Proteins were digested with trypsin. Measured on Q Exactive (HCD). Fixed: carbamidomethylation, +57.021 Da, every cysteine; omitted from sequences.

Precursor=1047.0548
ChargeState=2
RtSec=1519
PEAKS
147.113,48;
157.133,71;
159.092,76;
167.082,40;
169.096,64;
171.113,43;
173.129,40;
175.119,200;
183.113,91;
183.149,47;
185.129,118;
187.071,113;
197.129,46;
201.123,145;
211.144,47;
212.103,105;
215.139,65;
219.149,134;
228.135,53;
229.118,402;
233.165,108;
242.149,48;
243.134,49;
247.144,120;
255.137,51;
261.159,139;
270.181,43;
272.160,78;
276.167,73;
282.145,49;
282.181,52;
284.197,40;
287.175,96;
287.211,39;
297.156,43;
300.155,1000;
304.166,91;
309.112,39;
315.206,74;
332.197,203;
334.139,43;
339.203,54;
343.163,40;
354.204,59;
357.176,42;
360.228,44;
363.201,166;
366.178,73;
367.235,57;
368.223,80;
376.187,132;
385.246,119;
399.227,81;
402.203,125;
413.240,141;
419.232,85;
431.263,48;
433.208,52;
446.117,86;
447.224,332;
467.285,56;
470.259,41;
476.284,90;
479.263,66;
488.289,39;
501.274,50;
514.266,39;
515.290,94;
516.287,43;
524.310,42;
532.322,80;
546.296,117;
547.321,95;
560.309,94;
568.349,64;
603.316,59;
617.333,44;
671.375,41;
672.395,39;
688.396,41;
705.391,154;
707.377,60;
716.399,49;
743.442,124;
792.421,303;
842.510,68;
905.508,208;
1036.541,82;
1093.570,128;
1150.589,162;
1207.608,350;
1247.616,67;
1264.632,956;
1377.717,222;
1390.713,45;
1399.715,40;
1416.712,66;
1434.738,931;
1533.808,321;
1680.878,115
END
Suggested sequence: LDALFVGLGGGGMLSGTALSTR, confident, 99%
Molecular formula: C91H153N25O29S
Calculated monoisotopic mass: 2092.0987 Da
Precursor mass error: -1.7 ppm
Share of listed intensity explained: 70%
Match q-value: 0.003
Specificity: one end was not made by the enzyme
Order not shown by the fragments: L1-D2, G16-T17
Fragment annotation:
* 157.133 = AL-28 internal
* 171.113 = GL internal
* 175.119 = y1
* 185.129 = AL internal
* 187.071 = DA internal
* 201.123 = a2
* 219.149 = FV-28 internal
* 228.135 = GLG internal
* 229.118 = b2
* 233.165 = LF-28 internal
* 247.144 = FV internal
* 261.159 = LF internal
* 270.181 = VGL internal
* 272.160 = a3
* 276.167 = y2
* 282.145 = b3-18
* 300.155 = b3
* 304.166 = FVG internal
* 332.197 = ALF internal
* 360.228 = LFV internal
* 363.201 = y3
* 385.246 = a4
* 413.240 = b4
* 431.263 = ALFV internal
* 447.224 = DALF internal
* 476.284 = y4
* 547.321 = y5
* 560.309 = b5
* 705.391 = y7
* 716.399 = b7
* 792.421 = y8
* 905.508 = y9
* 1036.541 = y10
* 1093.570 = y11
* 1150.589 = y12
* 1207.608 = y13
* 1247.616 = y14-17
* 1264.632 = y14
* 1377.717 = y15
* 1434.738 = y16
* 1533.808 = y17
* 1680.878 = y18